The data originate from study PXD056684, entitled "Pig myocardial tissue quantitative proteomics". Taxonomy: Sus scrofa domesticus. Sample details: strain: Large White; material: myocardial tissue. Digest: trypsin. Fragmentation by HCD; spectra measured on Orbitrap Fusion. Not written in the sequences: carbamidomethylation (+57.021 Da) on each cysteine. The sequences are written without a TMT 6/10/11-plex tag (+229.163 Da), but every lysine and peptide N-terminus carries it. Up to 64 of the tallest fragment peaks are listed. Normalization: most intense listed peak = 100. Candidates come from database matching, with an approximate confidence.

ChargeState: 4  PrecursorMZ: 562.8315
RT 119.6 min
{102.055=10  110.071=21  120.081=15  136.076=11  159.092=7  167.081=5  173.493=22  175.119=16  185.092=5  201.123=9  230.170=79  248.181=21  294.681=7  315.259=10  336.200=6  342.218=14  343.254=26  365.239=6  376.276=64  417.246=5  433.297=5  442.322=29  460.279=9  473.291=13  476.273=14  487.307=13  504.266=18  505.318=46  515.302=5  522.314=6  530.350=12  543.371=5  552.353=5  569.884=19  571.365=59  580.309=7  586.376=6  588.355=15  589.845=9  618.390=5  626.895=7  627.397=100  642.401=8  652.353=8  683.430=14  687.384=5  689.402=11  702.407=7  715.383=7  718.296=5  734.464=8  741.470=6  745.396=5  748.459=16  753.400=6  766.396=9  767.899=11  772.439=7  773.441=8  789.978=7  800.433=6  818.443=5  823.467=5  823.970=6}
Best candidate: IVEPLKDIETM(ox)EK 99%
PTMs: oxidation on M11 | Formula: C92[13C]12H177N18[15N]3O30S | Theoretical neutral mass: 2247.3005 Da | Precursor mass error: -1.6 ppm | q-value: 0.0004 | Observed mass: 2247.297 Da
Peak assignments:
{102.055=10(imm(E))  110.071=21(unknown)  120.081=15(unknown)  136.076=11(unknown)  159.092=7(unknown)  167.081=5(unknown)  173.493=22(unknown)  175.119=16(unknown)  185.092=5(unknown)  201.123=9(unknown)  230.170=79(whole tag)  248.181=21(unknown)  294.681=7(unknown)  315.259=10(a1)  336.200=6(unknown)  342.218=14(unknown)  343.254=26(b1)  365.239=6(unknown)  376.276=64(y1)  417.246=5(unknown)  433.297=5(unknown)  442.322=29(b2)  460.279=9(unknown)  473.291=13(internal KD)  476.273=14(unknown)  487.307=13(y2-H2O)  504.266=18(unknown)  505.318=46(y2)  515.302=5(unknown)  522.314=6(unknown)  530.350=12(unknown)  543.371=5(a3)  552.353=5(unknown)  569.884=19(b6++)  571.365=59(b3)  580.309=7(unknown)  586.376=6(internal LKD)  588.355=15(y3-CH4SO)  589.845=9(unknown)  618.390=5(b7-H2O++)  626.895=7(unknown)  627.397=100(b7++)  642.401=8(unknown)  652.353=8(y3)  683.430=14(internal PLKD)  687.384=5(unknown)  689.402=11(y4-CH4SO)  702.407=7(unknown)  715.383=7(unknown)  718.296=5(unknown)  734.464=8(unknown)  741.470=6(unknown)  745.396=5(unknown)  748.459=16(b9++)  753.400=6(y4)  766.396=9(unknown)  767.899=11(unknown)  772.439=7(unknown)  773.441=8(unknown)  789.978=7(b10-H2O++)  800.433=6(unknown)  818.443=5(y5-CH4SO)  823.467=5(unknown)  823.970=6(unknown)}